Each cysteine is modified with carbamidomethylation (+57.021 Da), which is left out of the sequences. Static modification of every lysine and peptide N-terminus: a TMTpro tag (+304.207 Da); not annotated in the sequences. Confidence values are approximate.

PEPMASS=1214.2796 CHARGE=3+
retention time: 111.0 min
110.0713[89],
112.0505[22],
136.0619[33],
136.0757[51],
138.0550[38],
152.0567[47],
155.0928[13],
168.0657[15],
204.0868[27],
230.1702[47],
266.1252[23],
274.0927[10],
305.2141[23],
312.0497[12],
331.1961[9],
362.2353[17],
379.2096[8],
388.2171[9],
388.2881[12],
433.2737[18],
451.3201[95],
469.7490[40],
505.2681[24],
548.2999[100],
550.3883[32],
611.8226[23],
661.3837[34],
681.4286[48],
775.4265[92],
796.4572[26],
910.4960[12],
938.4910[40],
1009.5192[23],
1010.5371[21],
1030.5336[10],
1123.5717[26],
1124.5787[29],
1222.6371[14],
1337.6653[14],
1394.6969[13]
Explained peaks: {"y1": 451.3201, "y2": 550.3883, "y3": 681.4286, "y4": 796.4572, "b1": 362.2353, "b2": 433.2737, "b3": 548.2999, "b4": 661.3837, "b5": 775.4265, "b6": 938.4910, "b7": 1009.5192, "b8": 1123.5717, "b9": 1222.6371, "b10": 1337.6653, "b11": 1394.6969, "a6": 910.4960, "int. HQ": 266.1252, "int. LHQ": 379.2096, "imm H": 110.0713, "imm Y": 136.0757, "whole tag": 305.2141, "b8 13C": 1124.5787}
Leading candidate: GADINYANVDGLTALHQACIDDNVDMVK (0.98)
Mods: only the fixed ones | Elemental formula: C143[13C]14H252N38[15N]4O52S2 | Explained intensity: 67% | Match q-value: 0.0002 | Source protein: Protein phosphatase 1 regulatory subunit 12A (PPP1R12A, O14974) | Precursor neutral mass: 3639.817 Da

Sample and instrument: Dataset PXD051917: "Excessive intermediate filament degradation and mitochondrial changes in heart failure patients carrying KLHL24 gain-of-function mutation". The sample material stems from Homo sapiens. Digest: trypsin. Peptides were fragmented with HCD and the spectra were recorded on Orbitrap Exploris 480.